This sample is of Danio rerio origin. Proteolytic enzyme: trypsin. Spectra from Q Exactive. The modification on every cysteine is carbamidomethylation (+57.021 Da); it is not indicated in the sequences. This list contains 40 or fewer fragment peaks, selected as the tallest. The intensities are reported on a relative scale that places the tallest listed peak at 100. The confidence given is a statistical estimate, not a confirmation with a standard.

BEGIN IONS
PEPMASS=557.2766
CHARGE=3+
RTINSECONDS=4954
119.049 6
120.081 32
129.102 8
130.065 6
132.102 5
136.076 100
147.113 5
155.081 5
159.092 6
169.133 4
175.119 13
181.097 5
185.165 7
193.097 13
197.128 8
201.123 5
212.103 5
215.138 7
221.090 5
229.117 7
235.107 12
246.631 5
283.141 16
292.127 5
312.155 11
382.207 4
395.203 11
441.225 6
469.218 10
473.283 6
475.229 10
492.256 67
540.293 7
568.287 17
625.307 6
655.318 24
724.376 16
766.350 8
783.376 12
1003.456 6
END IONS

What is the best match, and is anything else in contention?
VPGGAWVGYQYPGYR
Reliability: 99%

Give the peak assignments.
136.076 [Y immonium], 492.256 [y4], 655.318 [y5], 568.287 [b6], 724.376 [b8], 283.141 [int(PGGA)], 193.097 [int(GY-CO)], 175.119 [y1], 783.376 [y6], 395.203 [y3], 475.229 [y4-NH3], 469.218 [int(PGGAW)], 197.128 [b2], 766.350 [y6-NH3], 540.293 [a6], 1003.456 [y8], 159.092 [W immonium], 246.631 [y4²⁺], 212.103 [int(PGG)], 221.090 [int(GY)], 292.127 [int(YQ)], 155.081 [int(PG)], 169.133 [a2], 382.207 [b5]

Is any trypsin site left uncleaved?
Count: 0.

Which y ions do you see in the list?
y1, y3, y4, y5, y6 and y8.

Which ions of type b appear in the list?
b2, b5, b6 and b8.

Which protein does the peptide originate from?
Beta-crystallin B1 (crybb1, Q6DGZ8), residues 170 to 184.